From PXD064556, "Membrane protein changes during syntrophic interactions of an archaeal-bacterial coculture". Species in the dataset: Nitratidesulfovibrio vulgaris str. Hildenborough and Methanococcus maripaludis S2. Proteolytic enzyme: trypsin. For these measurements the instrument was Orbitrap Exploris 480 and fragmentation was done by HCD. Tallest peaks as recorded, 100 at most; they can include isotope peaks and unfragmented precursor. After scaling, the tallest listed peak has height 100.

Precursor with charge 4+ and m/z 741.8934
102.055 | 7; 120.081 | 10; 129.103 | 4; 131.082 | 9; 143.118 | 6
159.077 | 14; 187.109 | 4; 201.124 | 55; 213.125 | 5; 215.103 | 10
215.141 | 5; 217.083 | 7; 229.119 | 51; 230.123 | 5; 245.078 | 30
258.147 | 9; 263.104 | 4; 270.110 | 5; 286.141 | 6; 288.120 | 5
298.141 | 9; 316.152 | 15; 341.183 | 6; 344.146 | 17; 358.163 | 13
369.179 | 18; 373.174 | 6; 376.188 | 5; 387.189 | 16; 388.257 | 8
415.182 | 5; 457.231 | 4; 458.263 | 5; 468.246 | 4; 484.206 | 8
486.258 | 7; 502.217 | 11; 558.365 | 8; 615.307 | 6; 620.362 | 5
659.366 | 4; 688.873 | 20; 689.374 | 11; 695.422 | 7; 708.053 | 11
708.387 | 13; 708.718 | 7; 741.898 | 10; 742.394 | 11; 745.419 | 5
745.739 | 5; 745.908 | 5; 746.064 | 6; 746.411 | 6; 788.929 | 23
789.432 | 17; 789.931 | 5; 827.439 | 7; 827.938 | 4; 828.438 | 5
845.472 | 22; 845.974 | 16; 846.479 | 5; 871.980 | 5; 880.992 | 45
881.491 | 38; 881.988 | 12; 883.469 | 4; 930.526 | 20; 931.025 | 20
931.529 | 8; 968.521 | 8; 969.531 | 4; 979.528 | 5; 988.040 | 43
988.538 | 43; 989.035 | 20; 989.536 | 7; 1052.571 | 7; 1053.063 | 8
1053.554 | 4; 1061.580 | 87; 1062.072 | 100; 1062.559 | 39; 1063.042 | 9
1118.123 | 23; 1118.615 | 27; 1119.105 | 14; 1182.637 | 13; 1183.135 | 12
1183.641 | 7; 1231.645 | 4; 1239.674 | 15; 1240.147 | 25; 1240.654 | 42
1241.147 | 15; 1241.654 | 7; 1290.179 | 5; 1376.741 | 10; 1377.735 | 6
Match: VESAVDEIFDVALSLHGTLSGEHGIGLAK (99%)
Modifications: none | Elemental formula: C131H210N34O44 | Calculated mass: 2963.5240 Da | Intensity explained: 86% | Cleavages seen: 19 of 28 | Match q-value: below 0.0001 | Protein's organism: Nitratidesulfovibrio vulgaris | Neutral mass: 2963.544 Da | Order not fixed by the main ion series: V1-E2, D6-E7, T18-L19, S20-E22, G24-I25, G26-K29
Fragment matches:
- immonium E, 102.06
- immonium F, 120.08
- y1-H2O, 129.10
- int(SA-CO), 131.08
- int(SA), 159.08
- int(VD-CO), 187.11
- a2, 201.12
- int(VD), 215.10
- int(TL), 215.14
- int(ES), 217.08
- b2, 229.12
- b2 13C, 230.12
- int(DE), 245.08
- int(SAV), 258.15
- int(FD), 263.10
- int(ESA-H2O), 270.11
- int(AVD), 286.14
- int(ESA), 288.12
- b3-H2O, 298.14
- b3, 316.15
- int(VDE), 344.15
- int(DEI), 358.16
- b4-H2O, 369.18
- int(SAVD), 373.17
- int(IFD), 376.19
- b4, 387.19
- y4, 388.26
- int(AVDE), 415.18
- int(VDEI), 457.23
- a5, 458.26
- b5-H2O, 468.25
- b5, 486.26
- y6, 558.37
- y14(2+), 688.87
- y14(2+) 13C, 689.37
- y7, 695.42
- y21(3+), 708.05
- y21(3+) 13C, 708.39
- y21(3+) 13C2, 708.72
- y15(2+), 745.42
- y22(3+), 745.74
- y16(2+), 788.93
- y16(2+) 13C, 789.43
- y16(2+) 13C2, 789.93
- y17(2+), 845.47
- y17(2+) 13C, 845.97
- y17(2+) 13C2, 846.48
- y18-H2O(2+), 871.98
- y18(2+), 880.99
- y18(2+) 13C, 881.49
- y18(2+) 13C2, 881.99
- y19(2+), 930.53
- y19(2+) 13C, 931.03
- y19(2+) 13C2, 931.53
- y10, 968.52
- y10 13C, 969.53
- y20-NH3(2+), 979.53
- y20(2+), 988.04
- y20(2+) 13C, 988.54
- y20(2+) 13C2, 989.04
- y20(2+) 13C3, 989.54
- y21-H2O(2+), 1052.57
- y21(2+), 1061.58
- y21(2+) 13C, 1062.07
- y22(2+), 1118.12
- y22(2+) 13C, 1118.62
- y12, 1182.64
- y12 13C, 1183.64
- y13, 1239.67
- y24(2+), 1240.15
- y24(2+) 13C, 1240.65
- y24(2+) 13C2, 1241.15
- y24(2+) 13C3, 1241.65
- y14, 1376.74
- y14 13C, 1377.74